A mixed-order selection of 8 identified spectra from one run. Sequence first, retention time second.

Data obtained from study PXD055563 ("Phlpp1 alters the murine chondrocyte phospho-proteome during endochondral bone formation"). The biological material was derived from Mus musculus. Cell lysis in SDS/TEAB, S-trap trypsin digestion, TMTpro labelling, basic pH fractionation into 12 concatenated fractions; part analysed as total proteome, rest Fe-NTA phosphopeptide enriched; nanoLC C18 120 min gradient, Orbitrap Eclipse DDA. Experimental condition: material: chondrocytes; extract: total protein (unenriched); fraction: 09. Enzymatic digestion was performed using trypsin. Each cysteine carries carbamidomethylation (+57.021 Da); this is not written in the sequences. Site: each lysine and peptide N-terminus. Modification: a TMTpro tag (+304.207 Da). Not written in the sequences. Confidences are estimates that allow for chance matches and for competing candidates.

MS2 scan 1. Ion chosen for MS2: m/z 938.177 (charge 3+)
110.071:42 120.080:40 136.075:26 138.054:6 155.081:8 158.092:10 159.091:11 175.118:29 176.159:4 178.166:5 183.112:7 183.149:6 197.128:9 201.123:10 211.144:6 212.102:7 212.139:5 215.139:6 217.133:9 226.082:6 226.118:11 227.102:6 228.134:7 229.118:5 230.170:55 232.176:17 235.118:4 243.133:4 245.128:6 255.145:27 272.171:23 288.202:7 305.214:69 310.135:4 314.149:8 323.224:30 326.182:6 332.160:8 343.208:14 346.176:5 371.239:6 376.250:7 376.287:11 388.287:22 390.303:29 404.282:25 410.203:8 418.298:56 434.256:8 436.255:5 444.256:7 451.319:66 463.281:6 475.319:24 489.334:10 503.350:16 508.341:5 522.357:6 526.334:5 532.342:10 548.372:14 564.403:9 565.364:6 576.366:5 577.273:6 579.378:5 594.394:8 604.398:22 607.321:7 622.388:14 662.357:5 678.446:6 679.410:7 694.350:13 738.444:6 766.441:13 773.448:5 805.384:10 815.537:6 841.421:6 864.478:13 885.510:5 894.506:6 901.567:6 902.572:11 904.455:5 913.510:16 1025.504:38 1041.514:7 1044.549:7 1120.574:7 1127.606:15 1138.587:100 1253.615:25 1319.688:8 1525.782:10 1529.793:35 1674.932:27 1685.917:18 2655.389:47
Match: LGFGSFVDKDISPFSYTAPR, probability 99%
Fragment ions: 175.118 = y1+ +R; 272.171 = y2+ +P; 343.208 = y3+ +A; 444.256 = y4+ +T; 607.321 = y5+ +Y; 694.350 = y6+ +S; 841.421 = y7+ +F; 1025.504 = y9+ +SP; 1138.587 = y10+ +I; 1253.615 = y11+ +D; 1685.917 = y12+ +K; 418.298 = b1+ +L; 475.319 = b2+ +G; 622.388 = b3+ +F; 679.410 = b4+ +G; 766.441 = b5+ +S; 913.510 = b6+ +F; 1127.606 = b8+ +VD; 1674.932 = b10+ +KD; 894.506 = b11++ +I; 158.092 = y1-NH3+; 255.145 = y2-NH3+; 326.182 = y3-NH3+; 1120.574 = y10-H2O+; 885.510 = b11-H2O++; 390.303 = a1+; 594.394 = a3+; 738.444 = a5+; 183.112 = IS-H2O internal; 201.123 = IS internal; 217.133 = PF-CO internal; 229.118 = DI internal; 245.128 = PF internal; 314.149 = SPF-H2O internal; 332.160 = SPF internal; 120.080 = F immonium; 136.075 = Y immonium; 305.214 = intact tag
Eluted at 110.7 min

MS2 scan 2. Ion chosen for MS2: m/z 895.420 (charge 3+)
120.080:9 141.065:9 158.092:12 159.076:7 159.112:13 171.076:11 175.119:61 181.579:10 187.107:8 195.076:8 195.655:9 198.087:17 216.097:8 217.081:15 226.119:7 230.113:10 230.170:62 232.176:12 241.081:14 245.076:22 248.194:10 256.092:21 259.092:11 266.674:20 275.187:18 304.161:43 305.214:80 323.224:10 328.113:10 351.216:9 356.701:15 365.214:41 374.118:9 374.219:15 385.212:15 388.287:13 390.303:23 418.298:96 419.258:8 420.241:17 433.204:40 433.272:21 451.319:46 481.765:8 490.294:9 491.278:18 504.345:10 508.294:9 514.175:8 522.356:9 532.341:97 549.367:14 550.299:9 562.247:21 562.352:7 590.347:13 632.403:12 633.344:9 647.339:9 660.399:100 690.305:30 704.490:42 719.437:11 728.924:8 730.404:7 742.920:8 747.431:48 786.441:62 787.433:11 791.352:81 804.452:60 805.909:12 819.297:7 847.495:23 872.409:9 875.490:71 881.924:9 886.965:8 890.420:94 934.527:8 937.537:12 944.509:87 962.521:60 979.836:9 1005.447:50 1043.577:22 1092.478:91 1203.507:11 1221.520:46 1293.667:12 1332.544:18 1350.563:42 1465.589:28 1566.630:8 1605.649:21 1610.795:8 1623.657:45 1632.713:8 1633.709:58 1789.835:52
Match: LNQSGASVGTDEESDVTQEEER, probability 99%
Fragment ions: 175.119 = y1+ +R; 304.161 = y2+ +E; 433.204 = y3+ +E; 562.247 = y4+ +E; 690.305 = y5+ +Q; 791.352 = y6+ +T; 890.420 = y7+ +V; 1005.447 = y8+ +D; 1092.478 = y9+ +S; 1221.520 = y10+ +E; 1350.563 = y11+ +E; 1465.589 = y12+ +D; 1566.630 = y13+ +T; 1623.657 = y14+ +G; 418.298 = b1+ +L; 532.341 = b2+ +N; 660.399 = b3+ +Q; 747.431 = b4+ +S; 804.452 = b5+ +G; 875.490 = b6+ +A; 962.521 = b7+ +S; 158.092 = y1-NH3+; 872.409 = y7-H2O+; 1203.507 = y10-H2O+; 1332.544 = y11-H2O+; 1605.649 = y14-H2O+; 730.404 = b4-NH3+; 786.441 = b5-H2O+; 787.433 = b5-NH3+; 944.509 = b7-H2O+; 1043.577 = b8-H2O+; 390.303 = a1+; 504.345 = a2+; 632.403 = a3+; 719.437 = a4+; 847.495 = a6+; 934.527 = a7+; 141.065 = AS-H2O internal; 159.076 = AS internal; 159.112 = SV-CO internal; 187.107 = SV internal; 198.087 = QS-H2O internal; 216.097 = QS internal; 217.081 = TD internal; 230.113 = TQ internal; 241.081 = EE-H2O internal; 245.076 = DE internal; 259.092 = EE internal; 374.118 = DEE internal; 305.214 = intact tag
Eluted at 56.3 min

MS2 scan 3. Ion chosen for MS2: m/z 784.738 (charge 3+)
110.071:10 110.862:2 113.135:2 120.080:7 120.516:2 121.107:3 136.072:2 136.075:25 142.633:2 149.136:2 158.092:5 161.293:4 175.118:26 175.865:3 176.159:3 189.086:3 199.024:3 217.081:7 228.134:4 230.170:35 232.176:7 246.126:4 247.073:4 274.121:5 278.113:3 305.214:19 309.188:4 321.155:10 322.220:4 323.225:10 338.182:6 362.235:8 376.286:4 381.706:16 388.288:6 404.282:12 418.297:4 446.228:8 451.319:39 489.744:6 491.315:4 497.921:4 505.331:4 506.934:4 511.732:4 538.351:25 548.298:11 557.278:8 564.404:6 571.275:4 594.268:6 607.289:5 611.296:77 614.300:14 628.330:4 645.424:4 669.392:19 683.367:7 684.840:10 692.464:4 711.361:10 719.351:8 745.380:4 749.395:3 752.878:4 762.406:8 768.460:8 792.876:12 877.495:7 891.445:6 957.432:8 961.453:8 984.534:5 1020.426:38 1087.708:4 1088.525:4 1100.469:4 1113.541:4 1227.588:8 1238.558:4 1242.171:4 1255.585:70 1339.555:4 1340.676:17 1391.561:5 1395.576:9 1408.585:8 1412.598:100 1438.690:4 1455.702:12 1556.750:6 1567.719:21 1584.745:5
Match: GREDESYNISEVMSK, probability 99%
Fragment ions: 451.319 = y1+ +K; 538.351 = y2+ +S; 669.392 = y3+ +M; 768.460 = y4+ +V; 984.534 = y6+ +SE; 362.235 = b1+ +G; 762.406 = b4+ +RED; 381.706 = b4++; 891.445 = b5+ +E; 446.228 = b5++; 489.744 = b6++ +S; 571.275 = b7++ +Y; 1255.585 = b8+ +N; 684.840 = b9++ +I; 1455.702 = b10+ +S; 1584.745 = b11+ +E; 792.876 = b11++; 745.380 = b4-NH3+; 961.453 = b6-NH3+; 1238.558 = b8-NH3+; 719.351 = b10-H2O++; 1567.719 = b11-NH3+; 1227.588 = a8+; 1556.750 = a11+; 136.075 = Y immonium; 305.214 = intact tag
Probable second peptide in the scan: GADYMDCLYR/2 at m/z 784.36, with 175.118 = y1+; 338.182 = y2+; 548.298 = b3+; 611.296 = y4+; 711.361 = b4+; 957.432 = b6+; 1020.426 = y7+
Eluted at 75.0 min

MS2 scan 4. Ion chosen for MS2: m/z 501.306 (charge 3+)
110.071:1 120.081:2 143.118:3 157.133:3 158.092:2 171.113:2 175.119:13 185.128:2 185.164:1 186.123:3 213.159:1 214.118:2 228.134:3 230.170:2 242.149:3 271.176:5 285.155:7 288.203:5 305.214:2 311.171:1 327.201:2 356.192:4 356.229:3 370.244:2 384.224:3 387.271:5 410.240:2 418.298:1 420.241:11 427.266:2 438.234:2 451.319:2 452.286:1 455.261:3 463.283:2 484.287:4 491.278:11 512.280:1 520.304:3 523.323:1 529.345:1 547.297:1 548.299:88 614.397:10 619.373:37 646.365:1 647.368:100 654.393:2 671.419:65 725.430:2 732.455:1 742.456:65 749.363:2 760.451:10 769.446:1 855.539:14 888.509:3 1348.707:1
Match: DAGVIAGLNVLR, probability 99%
Fragment ions: 175.119 = y1+ +R; 288.203 = y2+ +L; 387.271 = y3+ +V; 614.397 = y5+ +LN; 671.419 = y6+ +G; 742.456 = y7+ +A; 855.539 = y8+ +I; 420.241 = b1+ +D; 491.278 = b2+ +A; 548.299 = b3+ +G; 647.368 = b4+ +V; 760.451 = b5+ +I; 888.509 = b7+ +AG; 158.092 = y1-NH3+; 271.176 = y2-NH3+; 370.244 = y3-NH3+; 484.287 = y4-NH3+; 654.393 = y6-NH3+; 725.430 = y7-NH3+; 463.283 = a2+; 520.304 = a3+; 619.373 = a4+; 732.455 = a5+; 143.118 = GL-CO internal; 157.133 = IA-CO internal; 171.113 = GL internal; 185.128 = IA internal; 185.164 = VI-CO internal; 186.123 = NV-CO internal; 213.159 = VI internal; 214.118 = NV internal; 228.134 = LN internal; 242.149 = IAG internal; 285.155 = GLN internal; 327.201 = LNV internal; 356.192 = AGLN internal; 384.224 = GLNV internal; 305.214 = intact tag
Eluted at 99.3 min

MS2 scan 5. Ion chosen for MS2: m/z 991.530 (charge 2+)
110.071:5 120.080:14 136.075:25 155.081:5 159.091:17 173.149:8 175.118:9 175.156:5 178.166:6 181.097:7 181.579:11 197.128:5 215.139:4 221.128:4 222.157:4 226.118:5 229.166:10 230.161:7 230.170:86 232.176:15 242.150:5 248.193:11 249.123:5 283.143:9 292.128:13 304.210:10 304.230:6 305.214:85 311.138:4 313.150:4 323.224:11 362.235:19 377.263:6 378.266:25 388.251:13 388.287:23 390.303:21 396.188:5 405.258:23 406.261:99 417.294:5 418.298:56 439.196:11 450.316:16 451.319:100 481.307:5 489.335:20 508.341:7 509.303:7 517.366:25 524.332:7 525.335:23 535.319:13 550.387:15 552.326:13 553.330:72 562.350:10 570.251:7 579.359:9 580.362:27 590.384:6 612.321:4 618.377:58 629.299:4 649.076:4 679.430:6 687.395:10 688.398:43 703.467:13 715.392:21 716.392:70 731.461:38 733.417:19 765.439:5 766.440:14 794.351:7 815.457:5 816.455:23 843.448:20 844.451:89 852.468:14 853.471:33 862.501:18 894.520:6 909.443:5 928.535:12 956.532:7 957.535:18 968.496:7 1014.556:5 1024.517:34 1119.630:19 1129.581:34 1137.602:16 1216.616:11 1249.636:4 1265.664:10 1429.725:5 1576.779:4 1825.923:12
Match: TFYQIGDSWEK, probability 99%
Fragment ions: 451.319 = y1+ +K; 580.362 = y2+ +E; 766.440 = y3+ +W; 853.471 = y4+ +S; 968.496 = y5+ +D; 1429.725 = y9+; 406.261 = b1+ +T; 553.330 = b2+ +F; 716.392 = b3+ +Y; 844.451 = b4+ +Q; 957.535 = b5+ +I; 1014.556 = b6+ +G; 1129.581 = b7+ +D; 1216.616 = b8+ +S; 562.350 = y2-H2O+; 1249.636 = y8-NH3+; 535.319 = b2-H2O+; 378.266 = a1+; 525.335 = a2+; 688.398 = a3+; 816.455 = a4+; 242.150 = QI internal; 283.143 = FY-CO internal; 292.128 = YQ internal; 311.138 = FY internal; 439.196 = FYQ internal; 120.080 = F immonium; 136.075 = Y immonium; 159.091 = W immonium; 305.214 = intact tag
Probable second peptide in the scan: IAELMPGASGAEVK/2 at m/z 991.07, with 489.335 = b2+; 550.387 = y2+; 618.377 = b3+; 679.430 = y3+; 731.461 = b4+; 862.501 = b5+; 894.520 = y6+; 1119.630 = y9+
Eluted at 95.2 min

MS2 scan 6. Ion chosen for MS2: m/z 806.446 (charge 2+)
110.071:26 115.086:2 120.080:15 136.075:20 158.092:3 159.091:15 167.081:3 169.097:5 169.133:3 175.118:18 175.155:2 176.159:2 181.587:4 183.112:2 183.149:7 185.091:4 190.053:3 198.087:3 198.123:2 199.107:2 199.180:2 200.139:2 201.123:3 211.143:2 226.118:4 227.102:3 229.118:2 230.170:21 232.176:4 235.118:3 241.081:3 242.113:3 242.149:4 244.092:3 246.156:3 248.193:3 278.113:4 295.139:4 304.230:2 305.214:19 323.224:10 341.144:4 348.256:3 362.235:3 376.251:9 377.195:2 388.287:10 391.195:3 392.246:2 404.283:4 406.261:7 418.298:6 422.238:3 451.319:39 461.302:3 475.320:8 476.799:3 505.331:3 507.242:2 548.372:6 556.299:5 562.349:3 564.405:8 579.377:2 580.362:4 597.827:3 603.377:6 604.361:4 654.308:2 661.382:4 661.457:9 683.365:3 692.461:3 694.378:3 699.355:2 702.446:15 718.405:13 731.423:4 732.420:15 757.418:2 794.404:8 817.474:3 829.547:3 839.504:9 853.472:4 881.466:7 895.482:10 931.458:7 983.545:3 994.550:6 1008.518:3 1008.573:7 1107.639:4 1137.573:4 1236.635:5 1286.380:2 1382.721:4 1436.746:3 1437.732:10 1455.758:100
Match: AVENYLIQMAR, probability 99%
Fragment ions: 175.118 = y1+ +R; 246.156 = y2+ +A; 377.195 = y3+ +M; 731.423 = y6+ +LIQ; 1008.518 = y8+ +NY; 1137.573 = y9+ +E; 1236.635 = y10+ +V; 376.251 = b1+ +A; 475.320 = b2+ +V; 604.361 = b3+ +E; 718.405 = b4+ +N; 881.466 = b5+ +Y; 994.550 = b6+ +L; 1107.639 = b7+ +I; 158.092 = y1-NH3+; 348.256 = a1+; 853.472 = a5+; 136.075 = Y immonium; 305.214 = intact tag
Probable second peptide in the scan: MTEQHYPDPIQSFSPQSIPAPLK/4 at m/z 805.68, with 451.319 = y1+; 564.405 = y2+; 661.457 = y3+; 794.404 = b4+; 829.547 = y5+; 931.458 = b5+
Eluted at 101.9 min

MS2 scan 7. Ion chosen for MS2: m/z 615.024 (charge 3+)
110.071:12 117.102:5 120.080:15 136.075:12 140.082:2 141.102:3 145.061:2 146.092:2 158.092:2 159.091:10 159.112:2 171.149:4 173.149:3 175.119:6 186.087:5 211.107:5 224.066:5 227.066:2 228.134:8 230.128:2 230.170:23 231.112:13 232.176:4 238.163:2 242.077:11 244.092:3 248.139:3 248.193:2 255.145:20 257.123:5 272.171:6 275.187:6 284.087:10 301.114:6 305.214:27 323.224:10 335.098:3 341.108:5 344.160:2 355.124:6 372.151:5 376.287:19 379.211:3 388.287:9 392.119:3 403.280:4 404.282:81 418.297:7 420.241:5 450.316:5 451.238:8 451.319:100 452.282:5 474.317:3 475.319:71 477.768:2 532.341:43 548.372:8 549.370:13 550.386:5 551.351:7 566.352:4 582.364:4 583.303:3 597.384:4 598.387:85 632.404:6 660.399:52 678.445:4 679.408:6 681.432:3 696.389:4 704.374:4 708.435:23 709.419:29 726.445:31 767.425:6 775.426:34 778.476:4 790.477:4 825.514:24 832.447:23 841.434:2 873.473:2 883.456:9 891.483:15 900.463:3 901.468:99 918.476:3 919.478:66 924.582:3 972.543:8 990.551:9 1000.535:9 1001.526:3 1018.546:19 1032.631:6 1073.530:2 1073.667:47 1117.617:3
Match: VAGQDGSVVQFK, probability 99%
Fragment ions: 451.319 = y1+ +K; 598.387 = y2+ +F; 726.445 = y3+ +Q; 825.514 = y4+ +V; 924.582 = y5+ +V; 404.282 = b1+ +V; 475.319 = b2+ +A; 532.341 = b3+ +G; 660.399 = b4+ +Q; 775.426 = b5+ +D; 832.447 = b6+ +G; 919.478 = b7+ +S; 1018.546 = b8+ +V; 1117.617 = b9+ +V; 708.435 = y3-H2O+; 709.419 = y3-NH3+; 901.468 = b7-H2O+; 1000.535 = b8-H2O+; 1001.526 = b8-NH3+; 376.287 = a1+; 632.404 = a4+; 891.483 = a7+; 990.551 = a8+; 145.061 = GS internal; 158.092 = GQ-CO internal; 186.087 = GQ internal; 228.134 = VQ internal; 244.092 = QD internal; 257.123 = AGQ internal; 301.114 = GQD internal; 372.151 = AGQD internal; 120.080 = F immonium; 305.214 = intact tag
Eluted at 77.1 min

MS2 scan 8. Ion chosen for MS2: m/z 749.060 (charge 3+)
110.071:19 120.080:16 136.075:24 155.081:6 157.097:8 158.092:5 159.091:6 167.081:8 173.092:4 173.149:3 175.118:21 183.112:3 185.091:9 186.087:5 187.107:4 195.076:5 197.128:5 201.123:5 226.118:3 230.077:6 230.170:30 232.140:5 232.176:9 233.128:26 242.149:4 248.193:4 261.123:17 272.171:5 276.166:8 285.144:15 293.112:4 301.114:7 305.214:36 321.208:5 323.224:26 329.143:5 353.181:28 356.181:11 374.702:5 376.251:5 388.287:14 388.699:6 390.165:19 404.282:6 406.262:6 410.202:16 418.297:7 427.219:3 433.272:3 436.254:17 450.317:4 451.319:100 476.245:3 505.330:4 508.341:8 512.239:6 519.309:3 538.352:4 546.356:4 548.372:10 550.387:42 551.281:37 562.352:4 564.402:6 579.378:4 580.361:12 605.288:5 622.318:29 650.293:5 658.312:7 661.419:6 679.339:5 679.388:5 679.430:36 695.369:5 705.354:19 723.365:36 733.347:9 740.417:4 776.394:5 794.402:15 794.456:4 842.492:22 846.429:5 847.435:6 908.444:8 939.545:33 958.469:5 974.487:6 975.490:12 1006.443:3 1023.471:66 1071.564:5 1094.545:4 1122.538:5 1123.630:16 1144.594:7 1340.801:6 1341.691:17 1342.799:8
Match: MDATANDVPSPYEVK, probability 99%
Fragment ions: 451.319 = y1+ +K; 550.387 = y2+ +V; 679.430 = y3+ +E; 842.492 = y4+ +Y; 939.545 = y5+ +P; 1123.630 = y7+ +PS; 436.254 = b1+ +M; 551.281 = b2+ +D; 622.318 = b3+ +A; 723.365 = b4+ +T; 794.402 = b5+ +A; 908.444 = b6+ +N; 1023.471 = b7+ +D; 1122.538 = b8+ +V; 661.419 = y3-H2O+; 705.354 = b4-H2O+; 776.394 = b5-H2O+; 1006.443 = b7-NH3+; 695.369 = a4+; 1094.545 = a8+; 155.081 = AT-H2O internal; 157.097 = PS-CO internal; 158.092 = AN-CO internal; 167.081 = PS-H2O internal; 173.092 = AT internal; 185.091 = PS internal; 186.087 = AN internal; 197.128 = VP internal; 230.077 = ND internal; 233.128 = PY-CO internal; 261.123 = PY internal; 293.112 = YE internal; 301.114 = AND internal; 329.143 = NDV internal; 390.165 = PYE internal; 136.075 = Y immonium; 305.214 = intact tag
Eluted at 80.7 min